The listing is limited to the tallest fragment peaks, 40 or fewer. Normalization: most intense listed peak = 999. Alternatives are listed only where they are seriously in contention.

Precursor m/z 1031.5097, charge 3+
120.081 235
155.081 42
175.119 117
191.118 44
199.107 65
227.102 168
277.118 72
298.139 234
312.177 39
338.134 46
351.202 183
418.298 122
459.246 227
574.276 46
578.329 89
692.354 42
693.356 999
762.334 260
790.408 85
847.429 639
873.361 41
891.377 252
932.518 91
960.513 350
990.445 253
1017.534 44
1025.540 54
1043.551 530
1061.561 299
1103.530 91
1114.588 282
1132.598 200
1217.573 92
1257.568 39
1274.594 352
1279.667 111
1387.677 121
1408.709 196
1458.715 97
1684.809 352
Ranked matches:
  (tmtpro)-IC(cam)DPGLTAFEPEALGNLVEGMDFHR: 0.99
Mods: a TMTpro tag on the N-terminus and carbamidomethylation on C2 | Molecular formula: C130[13C]7H211N33[15N]2O42S2 | Calculated monoisotopic mass: 3091.5068 Da | Error: +0.2 ppm | Bond coverage: 22 of 24 | Protein match: Calcium/calmodulin-dependent protein kinase type II subunit delta (Camk2d, P15791) | Protein positions: 406-430 | Organism: Rattus norvegicus | Measured neutral mass: 3091.507 Da
Labelled peaks:
mz,ion
120.081,imm. F
155.081,int(PG)
175.119,y1
199.107,int(EP-CO)
227.102,int(EP)
277.118,int(FE)
298.139,int(PEA)
312.177,y2
418.298,b1
459.246,y3
574.276,y4
578.329,b2
693.356,b3
762.334,y6
790.408,b4
847.429,b5
873.361,y7-H2O
891.377,y7
932.518,a6
960.513,b6
990.445,y8
1043.551,b7-H2O
1061.561,b7
1103.530,y9
1114.588,b8-H2O
1132.598,b8
1217.573,y10
1257.568,y11-NH3
1274.594,y11
1279.667,b9
1387.677,y12
1408.709,b10
1458.715,y13
1684.809,y15

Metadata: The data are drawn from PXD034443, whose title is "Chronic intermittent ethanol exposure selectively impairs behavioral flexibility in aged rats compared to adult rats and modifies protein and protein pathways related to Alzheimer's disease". Species of origin: Rattus norvegicus. Sample details: material: hippocampus; time: aged (70 weeks old at start); tmt mix: ethanol gavage and water gavage rats; fraction: 23. The protein sample was treated with trypsin for digestion. The mass spectrometer was Q Exactive HF.